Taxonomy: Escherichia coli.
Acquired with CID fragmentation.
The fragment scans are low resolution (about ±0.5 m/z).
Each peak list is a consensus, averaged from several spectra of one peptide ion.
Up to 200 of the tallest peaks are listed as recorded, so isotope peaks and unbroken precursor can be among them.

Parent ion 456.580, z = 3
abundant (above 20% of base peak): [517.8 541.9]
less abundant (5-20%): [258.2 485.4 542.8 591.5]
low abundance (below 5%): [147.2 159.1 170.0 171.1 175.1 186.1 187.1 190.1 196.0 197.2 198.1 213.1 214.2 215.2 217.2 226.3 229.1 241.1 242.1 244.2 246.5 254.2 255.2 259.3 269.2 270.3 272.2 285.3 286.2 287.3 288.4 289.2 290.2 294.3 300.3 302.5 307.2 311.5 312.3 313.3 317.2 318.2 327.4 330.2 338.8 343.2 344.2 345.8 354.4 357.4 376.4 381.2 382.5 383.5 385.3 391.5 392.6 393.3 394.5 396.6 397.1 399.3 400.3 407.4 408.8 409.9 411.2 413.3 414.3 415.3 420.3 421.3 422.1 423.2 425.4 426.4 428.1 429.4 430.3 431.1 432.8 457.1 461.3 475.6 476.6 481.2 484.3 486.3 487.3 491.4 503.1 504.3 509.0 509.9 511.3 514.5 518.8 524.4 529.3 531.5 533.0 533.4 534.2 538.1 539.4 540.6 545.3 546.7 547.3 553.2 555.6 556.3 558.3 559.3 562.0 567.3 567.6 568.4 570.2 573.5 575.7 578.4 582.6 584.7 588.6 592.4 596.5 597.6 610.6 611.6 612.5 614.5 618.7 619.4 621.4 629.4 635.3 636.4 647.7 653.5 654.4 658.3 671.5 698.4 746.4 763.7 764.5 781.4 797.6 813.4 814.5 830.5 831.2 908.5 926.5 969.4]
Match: WVLGMQDLLHR
Confidence: 0.99
Mods: none; Elemental formula: C62H98N18O15S; Intensity explained: 50%; Bond coverage: 5 of 10; Source protein: H(+)/Cl(-) exchange transporter ClcA (clcA, P37019)
Peaks accounted for: 312.3 y2; 425.4 y3; 485.4 y8++; 541.9 y9++; 591.5 y10++; 286.2 b2; 258.2 a2; 426.4 y3 isotope